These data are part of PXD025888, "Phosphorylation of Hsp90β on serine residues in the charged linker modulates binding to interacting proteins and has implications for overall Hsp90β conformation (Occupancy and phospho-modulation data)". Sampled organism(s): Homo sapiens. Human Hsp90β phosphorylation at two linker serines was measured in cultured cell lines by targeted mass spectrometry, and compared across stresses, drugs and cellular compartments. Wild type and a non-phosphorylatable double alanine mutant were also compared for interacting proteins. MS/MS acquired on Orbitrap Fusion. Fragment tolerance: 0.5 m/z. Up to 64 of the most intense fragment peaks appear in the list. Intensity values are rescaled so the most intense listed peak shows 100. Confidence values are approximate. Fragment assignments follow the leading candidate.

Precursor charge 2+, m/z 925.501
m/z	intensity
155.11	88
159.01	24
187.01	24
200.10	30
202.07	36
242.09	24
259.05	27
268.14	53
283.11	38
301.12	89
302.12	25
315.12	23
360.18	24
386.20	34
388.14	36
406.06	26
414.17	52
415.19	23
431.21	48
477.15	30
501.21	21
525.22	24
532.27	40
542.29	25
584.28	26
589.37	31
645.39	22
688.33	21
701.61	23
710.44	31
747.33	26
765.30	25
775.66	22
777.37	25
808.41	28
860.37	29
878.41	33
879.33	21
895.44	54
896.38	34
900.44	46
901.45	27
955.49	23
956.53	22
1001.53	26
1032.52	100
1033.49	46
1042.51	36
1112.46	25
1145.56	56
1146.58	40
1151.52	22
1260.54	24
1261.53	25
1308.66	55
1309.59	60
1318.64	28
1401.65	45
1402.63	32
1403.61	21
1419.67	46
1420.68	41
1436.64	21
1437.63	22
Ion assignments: y1 (155.11); a2 (159.01); b2 (187.01); y2 (268.14); b3-H2O (283.11); b3 (301.12); a4 (386.20); b4 (414.17); y3 (431.21); b5-NH3 (525.22); y4 (532.27); b5 (542.29); y5 (645.39); b6-NH3 (688.33); b12^2 (710.44); y12^2 (775.66); y6 (808.41); y7 (895.44); y7 iso1 (896.38); b8 (955.49); y8 (1032.52); y8 iso1 (1033.49); b9 (1042.51); y9 (1145.56); y9 iso1 (1146.58); y10 (1308.66); b11 (1318.64); b12-H2O (1401.65); b12-H2O iso1 (1402.63); b12 (1419.67); b12 iso1 (1420.68); y11 (1436.64); y11 iso1 (1437.63)
Call: VSNLQYLHSYLTYIK(+8), 99%
Modifications: a heavy SILAC label on K15
Calculated mass: 1848.9865 Da
Intensity explained: 61%
Precursor neutral mass: 1848.987 Da